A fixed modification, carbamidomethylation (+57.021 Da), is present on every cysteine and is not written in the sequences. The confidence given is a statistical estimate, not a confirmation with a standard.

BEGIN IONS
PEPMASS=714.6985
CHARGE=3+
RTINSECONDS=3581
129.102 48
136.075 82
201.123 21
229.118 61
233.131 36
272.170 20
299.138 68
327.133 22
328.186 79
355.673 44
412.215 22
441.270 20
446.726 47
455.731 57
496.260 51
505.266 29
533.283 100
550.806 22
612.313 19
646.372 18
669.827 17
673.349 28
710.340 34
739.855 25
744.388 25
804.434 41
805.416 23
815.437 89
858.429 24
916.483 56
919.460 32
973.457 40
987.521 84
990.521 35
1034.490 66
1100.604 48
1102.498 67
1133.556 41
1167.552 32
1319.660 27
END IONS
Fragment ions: 533.283 [y4] | 646.372 [y5] | 804.434 [y7] | 919.460 [y8] | 1034.490 [y9] | 1133.556 [y10] | 1319.660 [y12] | 710.340 [b6] | 355.673 [b6(2+)] | 412.215 [b7(2+)] | 455.731 [b8(2+)] | 505.266 [b9(2+)] | 612.313 [b11(2+)] | 669.827 [b12(2+)] | 446.726 [b8-H2O(2+)] | 496.260 [b9-H2O(2+)] | 739.855 [b14-H2O(2+)] | 201.123 [IS internal]
Proposed peptide: KVCNAHISVVDDGTIPFNR (99%)
Formula: C92H148N28O29S
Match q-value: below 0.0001
Species: Bacteroides intestinalis
Residues whose order the peaks leave open: K1-H6, G13-T14, P16-R19
Probably mixed in: DLVIATPDVGGSKR, 2+, precursor 714.40. Ions: 229.118 [b2] | 328.186 [b3] | 441.270 [b4] | 815.437 [y8] | 916.483 [y9] | 987.521 [y10] | 1100.604 [y11]

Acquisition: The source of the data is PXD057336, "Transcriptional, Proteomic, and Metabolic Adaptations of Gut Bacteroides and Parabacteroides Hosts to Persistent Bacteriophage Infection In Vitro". Enzymatic digestion was performed using trypsin. Precursors were fragmented using HCD; instrument: Orbitrap Exploris 480.